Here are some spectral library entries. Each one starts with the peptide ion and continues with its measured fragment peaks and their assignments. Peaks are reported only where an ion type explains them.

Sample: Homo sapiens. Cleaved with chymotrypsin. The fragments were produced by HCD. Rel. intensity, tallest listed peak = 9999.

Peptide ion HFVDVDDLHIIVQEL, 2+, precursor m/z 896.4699
243.135 (1090)(y2-H2O) 257.140 (3210)(a2) 285.135 (6293)(b2) 366.193 (1311)(b3-H2O) 371.194 (2093)(y3-H2O) 384.204 (1095)(b3)
389.204 (1482)(y3) 499.232 (1158)(b4) 539.753 (9999)(b9²⁺) 596.295 (8202)(b10²⁺) 652.838 (5849)(b11²⁺) 702.372 (3469)(b12²⁺)
766.401 (2522)(b13²⁺) 828.355 (1952)(b7) 830.923 (2502)(b14²⁺) 941.439 (3708)(b8) 1078.499 (2927)(b9) 1191.583 (3715)(b10)
1304.668 (3127)(b11) 1403.736 (2296)(b12) 1408.737 (1066)(y12) 1507.804 (2127)(y13)
Confidence in the match: 0.99

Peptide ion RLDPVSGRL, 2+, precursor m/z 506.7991
368.194 (737)(b3-NH3) 385.221 (9790)(b3) 441.253 (847)(b8²⁺) 497.795 (366)(prec-H2O²⁺) 498.287 (2721)(prec-NH3²⁺) 581.343 (756)(b5)
611.353 (407)(y6-NH3) 628.380 (9999)(y6) 725.396 (394)(b7) 743.407 (572)(y7)
Confidence in the match: 0.99

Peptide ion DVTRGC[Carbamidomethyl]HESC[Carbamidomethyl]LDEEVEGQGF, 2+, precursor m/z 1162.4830
186.088 (1148)(int. GQ) 297.121 (1190)(int. EGQ-H2O) 315.131 (817)(int. EGQ) 333.157 (830)(y3-H2O) 351.168 (821)(y3) 391.163 (771)(y4-NH3)
472.254 (801)(b4) 537.233 (1536)(y5) 636.302 (1128)(y6) 689.307 (1356)(b6) 715.796 (2764)(b12²⁺) 780.318 (2694)(b13²⁺)
826.366 (2642)(b7) 835.834 (779)(b14-H2O²⁺) 844.840 (9999)(b14²⁺) 949.890 (918)(b16-H2O²⁺) 955.409 (3971)(b8) 958.895 (7633)(b16²⁺)
987.407 (3096)(b17²⁺) 1042.438 (2227)(b9) 1051.436 (5738)(b18²⁺) 1079.946 (2720)(b19²⁺) 1153.481 (3094)(prec-H2O²⁺) 1153.980 (5626)(prec-NH3²⁺)
1202.473 (965)(b10) 1287.563 (827)(a11) 1315.557 (2207)(b11) 1430.585 (3716)(b12) 1559.627 (1518)(b13) 1688.671 (2037)(b14)
1787.740 (2091)(b15) 1916.783 (840)(b16)
Confidence in the match: 0.99

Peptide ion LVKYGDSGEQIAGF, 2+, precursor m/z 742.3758
166.087 (7240)(y1) 185.129 (987)(int. IA) 185.165 (4174)(a2) 213.160 (2376)(b2) 223.108 (6738)(y2) 242.151 (929)(int. QI)
294.146 (3078)(y3) 407.231 (772)(y4) 464.216 (663)(int. KYGD) 475.237 (886)(b9²⁺) 504.320 (981)(b4) 530.261 (635)(b10-H2O²⁺)
539.266 (3708)(b10²⁺) 595.809 (950)(b11²⁺) 676.369 (1299)(b6) 949.465 (2383)(b9) 1059.514 (936)(b10-H2O) 1077.524 (9999)(b10)
1190.609 (3654)(b11) 1261.647 (1545)(b12) 1271.594 (2313)(y12)
Confidence in the match: 0.99